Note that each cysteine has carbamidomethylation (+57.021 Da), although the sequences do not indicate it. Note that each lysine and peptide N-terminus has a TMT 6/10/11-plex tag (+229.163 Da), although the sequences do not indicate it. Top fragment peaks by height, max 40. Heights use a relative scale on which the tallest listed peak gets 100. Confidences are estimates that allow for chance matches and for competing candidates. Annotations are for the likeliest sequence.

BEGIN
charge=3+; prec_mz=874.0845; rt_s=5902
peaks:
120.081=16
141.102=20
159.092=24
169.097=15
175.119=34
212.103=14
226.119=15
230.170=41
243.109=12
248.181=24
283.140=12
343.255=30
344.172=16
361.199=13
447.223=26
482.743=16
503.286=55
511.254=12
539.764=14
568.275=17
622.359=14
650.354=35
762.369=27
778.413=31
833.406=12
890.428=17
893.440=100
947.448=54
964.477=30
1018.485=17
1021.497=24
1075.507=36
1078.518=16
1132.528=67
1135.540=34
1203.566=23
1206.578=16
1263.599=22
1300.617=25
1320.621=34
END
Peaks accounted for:
175.119,y1 +R
361.199,y2 +W
762.369,y6
833.406,y7 +A
890.428,y8 +G
947.448,y9 +G
1018.485,y10 +A
1075.507,y11 +G
1132.528,y12 +G
1203.566,y13 +A
1300.617,y14 +P
343.255,b1 +L
503.286,b2 +C
650.354,b3 +F
778.413,b4 +Q
893.440,b5 +D
964.477,b6 +A
1021.497,b7 +G
1078.518,b8 +G
1135.540,b9 +G
1206.578,b10 +A
1263.599,b11 +G
1320.621,b12 +G
344.172,y2-NH3
622.359,a3
141.102,int. PA-CO
169.097,int. PA
212.103,int. GGP
226.119,int. GPA
243.109,int. AGGG
283.140,int. AGGP
120.081,Imm-F
159.092,Imm-W
230.170,intact tag
Sequence: LCFQDAGGGAGGPAGGAGGAGGTWWR
Estimated confidence: confident, 99%
Modified residues: only the fixed ones
Elemental formula: C111[13C]4H167N34[15N]O34S
Monoisotopic mass: 2619.2240 Da
Mass error: +2.9 ppm
Matched intensity: 90%
Bonds covered: 22 of 25
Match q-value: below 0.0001
Protein's organism: Mus musculus
Neutral mass: 2619.232 Da
Residues the ladder does not order: G21-W24

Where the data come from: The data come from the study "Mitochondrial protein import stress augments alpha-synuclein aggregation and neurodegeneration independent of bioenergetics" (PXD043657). Sample source (organism): Mus musculus. Recorded for this sample: material: spinal cord, Triton X-100 insoluble fraction; extract: 0.5% Triton X-100 insoluble fraction. The digest was prepared with trypsin. The data come from Orbitrap Fusion Lumos.